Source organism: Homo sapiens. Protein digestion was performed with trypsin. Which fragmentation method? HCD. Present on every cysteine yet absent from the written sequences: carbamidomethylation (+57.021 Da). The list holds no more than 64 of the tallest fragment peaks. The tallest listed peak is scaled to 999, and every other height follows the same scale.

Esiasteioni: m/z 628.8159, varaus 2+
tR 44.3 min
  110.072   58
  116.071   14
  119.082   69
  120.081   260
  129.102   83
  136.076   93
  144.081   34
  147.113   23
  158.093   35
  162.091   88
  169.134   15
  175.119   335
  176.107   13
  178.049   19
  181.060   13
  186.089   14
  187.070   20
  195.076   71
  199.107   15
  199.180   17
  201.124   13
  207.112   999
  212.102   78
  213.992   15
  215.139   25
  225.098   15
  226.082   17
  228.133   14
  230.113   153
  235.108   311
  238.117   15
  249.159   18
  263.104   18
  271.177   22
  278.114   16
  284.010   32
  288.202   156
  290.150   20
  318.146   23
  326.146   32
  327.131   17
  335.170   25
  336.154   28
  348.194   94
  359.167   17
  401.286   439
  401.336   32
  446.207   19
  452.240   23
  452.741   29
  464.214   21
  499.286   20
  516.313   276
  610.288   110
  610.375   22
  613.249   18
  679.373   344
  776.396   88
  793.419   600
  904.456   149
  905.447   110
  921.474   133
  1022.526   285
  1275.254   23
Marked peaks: 175.119 y1 | 288.202 y2 | 401.286 y3 | 516.313 y4 | 679.373 y5 | 793.419 y6 | 921.474 y7 | 1022.526 y8 | 235.108 b2 | 336.154 b3 | 464.214 b4 | 158.093 y1-NH3 | 271.177 y2-NH3 | 499.286 y4-NH3 | 776.396 y6-NH3 | 904.456 y7-NH3 | 452.240 y7-H2O++ | 318.146 b3-H2O | 446.207 b4-H2O | 207.112 a2 | 212.102 TQ-H2O internal | 230.113 TQ internal | 278.114 NY internal | 120.081 F immonium | 136.076 Y immonium
Candidates, best first:
  SFTQNYDLLR: 0.99
PTMs: none | Molecular formula: C56H85N15O18 | Theoretical neutral mass: 1255.6197 Da | Mass error: -2.0 ppm | Matched intensity: 79% | Bond coverage: 8 of 9 | Protein: Zinc finger protein 496 (ZNF496, Q96IT1) | Protein positions: 561-570 | Observed mass: 1255.617 Da